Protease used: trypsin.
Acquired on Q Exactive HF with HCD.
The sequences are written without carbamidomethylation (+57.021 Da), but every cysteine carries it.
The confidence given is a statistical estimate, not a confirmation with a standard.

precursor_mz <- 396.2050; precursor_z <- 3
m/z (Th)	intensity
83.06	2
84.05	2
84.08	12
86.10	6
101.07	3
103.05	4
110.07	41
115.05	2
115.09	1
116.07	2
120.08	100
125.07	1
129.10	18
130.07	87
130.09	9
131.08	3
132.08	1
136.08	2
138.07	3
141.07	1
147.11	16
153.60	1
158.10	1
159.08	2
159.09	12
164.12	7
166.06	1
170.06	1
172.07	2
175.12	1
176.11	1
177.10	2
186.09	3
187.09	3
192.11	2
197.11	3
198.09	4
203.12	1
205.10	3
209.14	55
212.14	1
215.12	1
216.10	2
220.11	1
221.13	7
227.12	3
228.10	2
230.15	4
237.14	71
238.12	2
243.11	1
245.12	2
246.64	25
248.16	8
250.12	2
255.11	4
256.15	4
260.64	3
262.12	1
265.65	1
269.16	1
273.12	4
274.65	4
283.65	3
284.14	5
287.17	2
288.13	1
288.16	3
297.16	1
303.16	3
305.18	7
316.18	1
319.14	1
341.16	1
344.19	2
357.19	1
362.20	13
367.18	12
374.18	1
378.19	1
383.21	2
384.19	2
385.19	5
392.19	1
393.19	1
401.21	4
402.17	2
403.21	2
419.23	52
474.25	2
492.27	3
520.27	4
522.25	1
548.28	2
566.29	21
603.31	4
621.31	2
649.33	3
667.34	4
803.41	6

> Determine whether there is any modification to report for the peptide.
No modification to report.

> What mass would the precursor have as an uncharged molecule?
Evaluating 3 × (m/z − 1.00728) gives 1185.593 Da.

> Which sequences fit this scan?
HVPWTFGGGTK
Reliability: 0.99

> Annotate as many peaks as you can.
y(1) (147.11) | y(2) (248.16) | y(3) (305.18) | y(4) (362.20) | y(5) (419.23) | y(6) (566.29) | y(6)++ (283.65) | y(7) (667.34) | b(2) (237.14) | b(4) (520.27) | b(4)++ (260.64) | b(5) (621.31) | y(1)-H2O (129.10) | y(1)-NH3 (130.09) | y(2)-H2O (230.15) | y(2)-NH3++ (116.07) | y(3)-H2O (287.17) | y(3)-NH3 (288.16) | y(4)-H2O (344.19) | y(5)-H2O (401.21) | y(6)-H2O (548.28) | y(7)-H2O (649.33) | b(3)-H2O (316.18) | b(5)-H2O (603.31) | a(2) (209.14) | int. GG (115.05) | int. GT-CO (131.08) | int. GT-H2O (141.07) | int. GT (159.08) | int. GGG (172.07) | int. FG-CO (177.10) | int. FG (205.10) | int. GGT (216.10) | int. PW-CO (256.15) | int. FGG (262.12) | int. GGGT (273.12) | int. PW (284.14) | int. WT (288.13) | int. FGGG (319.14) | int. PWT-H2O (367.18) | int. VPW (383.21) | int. PWT (385.19) | imm. K-NH3 (84.08) | imm. H (110.07) | imm. F (120.08) | imm. W (159.09)